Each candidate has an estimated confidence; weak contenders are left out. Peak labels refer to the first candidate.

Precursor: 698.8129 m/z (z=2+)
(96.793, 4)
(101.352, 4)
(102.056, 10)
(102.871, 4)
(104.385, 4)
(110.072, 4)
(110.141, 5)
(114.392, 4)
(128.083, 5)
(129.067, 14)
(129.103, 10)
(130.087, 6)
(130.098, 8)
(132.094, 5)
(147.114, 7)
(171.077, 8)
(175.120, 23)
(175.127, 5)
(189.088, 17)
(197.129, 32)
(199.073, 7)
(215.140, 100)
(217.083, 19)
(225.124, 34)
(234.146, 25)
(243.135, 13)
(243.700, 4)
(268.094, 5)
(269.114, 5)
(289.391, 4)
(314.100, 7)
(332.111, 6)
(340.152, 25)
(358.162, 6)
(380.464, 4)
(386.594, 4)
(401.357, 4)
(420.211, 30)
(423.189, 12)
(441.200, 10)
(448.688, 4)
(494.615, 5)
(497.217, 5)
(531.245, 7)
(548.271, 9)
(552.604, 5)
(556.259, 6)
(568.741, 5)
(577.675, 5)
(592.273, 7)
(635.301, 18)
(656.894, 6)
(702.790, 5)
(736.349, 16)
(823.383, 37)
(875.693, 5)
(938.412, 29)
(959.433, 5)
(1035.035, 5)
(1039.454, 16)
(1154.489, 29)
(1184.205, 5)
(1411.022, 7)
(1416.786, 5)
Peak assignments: {"147.114": "y1 +K", "234.146": "y2 +S", "420.211": "y4 +GE", "548.271": "y5 +Q", "635.301": "y6 +S", "736.349": "y7 +T", "823.383": "y8 +S", "938.412": "y9 +D", "1039.454": "y10 +T", "1154.489": "y11 +D", "243.135": "b2 +EI", "358.162": "b3 +D", "129.103": "y1-H2O", "130.087": "y1-NH3", "531.245": "y5-NH3", "568.741": "y11-H2O²⁺", "225.124": "b2-H2O", "340.152": "b3-H2O", "441.200": "b4-H2O", "102.056": "a1", "215.140": "a2", "171.077": "int(ST-H2O)", "189.088": "int(ST)", "199.073": "int(DT-H2O)", "217.083": "int(DT)", "314.100": "int(DTD-H2O)", "332.111": "int(DTD)"}
Candidate: EIDTDSTSQGESK (99%)
Formula: C54H89N15O28
Monoisotopic mass: 1395.6001 Da
Precursor error: +7.9 ppm
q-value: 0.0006
Source protein: E3 SUMO-protein ligase RanBP2 (RANBP2, P49792)
Organism: Homo sapiens

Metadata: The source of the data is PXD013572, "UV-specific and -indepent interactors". Source organism: Homo sapiens. Experimental condition: strain: U2OS Flp-In/T-REx; material: cells, chromatin-enriched fraction; treatment: UV-C irradiation; dose: 20 J/m2; time: 1 h after UV; medium: DMEM with 10% fetal bovine serum. Digestion protease: trypsin. Acquired on Q Exactive with HCD.